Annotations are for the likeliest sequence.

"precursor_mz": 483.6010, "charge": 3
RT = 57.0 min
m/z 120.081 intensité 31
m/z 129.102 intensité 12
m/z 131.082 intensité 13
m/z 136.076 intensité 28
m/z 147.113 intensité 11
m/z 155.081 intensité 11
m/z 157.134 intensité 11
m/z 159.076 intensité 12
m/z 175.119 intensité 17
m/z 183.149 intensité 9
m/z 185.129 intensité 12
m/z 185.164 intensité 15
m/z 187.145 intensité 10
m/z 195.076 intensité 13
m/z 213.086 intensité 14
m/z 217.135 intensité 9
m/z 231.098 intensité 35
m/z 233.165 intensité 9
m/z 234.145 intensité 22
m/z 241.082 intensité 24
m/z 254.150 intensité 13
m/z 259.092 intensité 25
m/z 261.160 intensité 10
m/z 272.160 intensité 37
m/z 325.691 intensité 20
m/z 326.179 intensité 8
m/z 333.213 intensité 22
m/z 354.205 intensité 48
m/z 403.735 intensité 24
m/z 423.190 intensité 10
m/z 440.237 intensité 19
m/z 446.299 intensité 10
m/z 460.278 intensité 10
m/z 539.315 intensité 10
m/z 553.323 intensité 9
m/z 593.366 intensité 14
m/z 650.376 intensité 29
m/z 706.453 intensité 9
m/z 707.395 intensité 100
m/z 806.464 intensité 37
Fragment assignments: 175.119 (y(1) +R); 440.237 (y(3) +HQ); 553.323 (y(4) +I); 650.376 (y(5) +P); 325.691 (y(5)(2+)); 707.395 (y(6) +G); 354.205 (y(6)(2+)); 806.464 (y(7) +V); 403.735 (y(7)(2+)); 460.278 (y(8)(2+) +L); 539.315 (y(10)(2+) +SA); 259.092 (b(2) +EE); 241.082 (b(2)-H2O); 231.098 (a(2)); 131.082 (internal SA-CO); 155.081 (internal GP); 157.134 (internal AL-CO); 159.076 (internal SA); 185.129 (internal AL); 254.150 (internal VGP); 272.160 (internal ISA)
Assignment: EEISALVGPIHQR
Confidence in the match: firm
Intensity explained: 66%; Neutral mass: 1447.781 Da
Likely also present: EELFIVSK (2+, m/z 482.77): 147.113 (y(1)); 234.145 (y(2)); 333.213 (y(3)); 446.299 (y(4)); 593.366 (y(5)); 706.453 (y(6))

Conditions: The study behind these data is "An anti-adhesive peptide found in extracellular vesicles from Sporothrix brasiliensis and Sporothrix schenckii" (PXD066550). Derived from Sporothrix sp. EVs lyophilized, bead-lysed in 8 M urea, reduced (DTT), alkylated (iodoacetamide), trypsin-digested, stage-tip desalted; nanoLC C18 90-min gradient on Orbitrap Exploris 480, DDA with HCD. Proteins were cut into peptides with trypsin. Precursors were fragmented using HCD; instrument: Orbitrap Exploris 480.